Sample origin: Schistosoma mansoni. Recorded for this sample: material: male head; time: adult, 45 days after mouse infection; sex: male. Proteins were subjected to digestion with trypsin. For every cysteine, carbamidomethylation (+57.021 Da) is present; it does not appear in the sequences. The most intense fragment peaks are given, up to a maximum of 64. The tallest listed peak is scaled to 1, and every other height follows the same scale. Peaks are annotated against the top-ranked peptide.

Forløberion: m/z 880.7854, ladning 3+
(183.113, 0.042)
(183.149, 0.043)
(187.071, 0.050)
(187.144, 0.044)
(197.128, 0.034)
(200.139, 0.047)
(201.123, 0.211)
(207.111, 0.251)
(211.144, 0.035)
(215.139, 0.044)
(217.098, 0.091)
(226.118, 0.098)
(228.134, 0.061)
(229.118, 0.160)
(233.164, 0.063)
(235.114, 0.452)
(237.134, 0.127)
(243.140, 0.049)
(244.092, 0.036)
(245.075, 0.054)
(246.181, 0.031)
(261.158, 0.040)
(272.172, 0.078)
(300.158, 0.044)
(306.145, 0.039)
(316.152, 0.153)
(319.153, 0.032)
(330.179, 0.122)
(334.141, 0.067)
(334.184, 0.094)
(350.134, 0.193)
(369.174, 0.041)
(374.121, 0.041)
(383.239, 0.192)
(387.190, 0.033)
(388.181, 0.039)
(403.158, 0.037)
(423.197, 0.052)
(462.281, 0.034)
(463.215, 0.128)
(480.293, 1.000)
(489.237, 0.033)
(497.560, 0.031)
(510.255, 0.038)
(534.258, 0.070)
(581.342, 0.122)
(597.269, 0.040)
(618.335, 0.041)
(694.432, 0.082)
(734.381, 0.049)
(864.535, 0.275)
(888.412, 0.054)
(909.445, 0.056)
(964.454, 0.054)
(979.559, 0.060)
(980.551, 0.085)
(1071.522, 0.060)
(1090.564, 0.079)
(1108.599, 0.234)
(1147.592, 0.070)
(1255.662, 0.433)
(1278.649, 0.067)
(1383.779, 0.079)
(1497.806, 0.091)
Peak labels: 246.181 y(2)+ +VK; 383.239 y(3)+ +H; 480.293 y(4)+ +P; 581.342 y(5)+ +T; 694.432 y(6)+ +L; 864.535 y(8)+ +GL; 979.559 y(9)+ +D; 1108.599 y(10)+ +E; 1255.662 y(11)+ +F; 1383.779 y(12)+ +K; 1497.806 y(13)+ +N; 463.215 b(4)+; 534.258 b(5)+ +A; 462.281 y(4)-H2O+; 217.098 b(2)-H2O+; 330.179 b(3)-H2O+; 207.111 a(2)+; 183.113 internal-SL-H2O; 187.071 internal-DA; 187.144 internal-LT-CO; 197.128 internal-LT-H2O; 200.139 internal-LN-CO; 201.123 internal-SL; 215.139 internal-LT; 228.134 internal-LN; 229.118 internal-LD; 233.164 internal-FL-CO; 237.134 internal-HV; 245.075 internal-ED; 261.158 internal-FL; 300.158 internal-LDA; 306.145 internal-AFS; 316.152 internal-SLD; 334.141 internal-DAF; 350.134 internal-FSD; 387.190 internal-SLDA
Proposed sequence: FSLDAFSDFLNKFEDGLLTPHVK
Certainty: secure, 99%
Calculated monoisotopic mass: 2639.3272 Da
Precursor mass error: +2.7 ppm
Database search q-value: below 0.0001
Precursor neutral mass: 2639.334 Da
Stretches of unproven order: F1-D4, F6-L10, G16-L17, V22-K23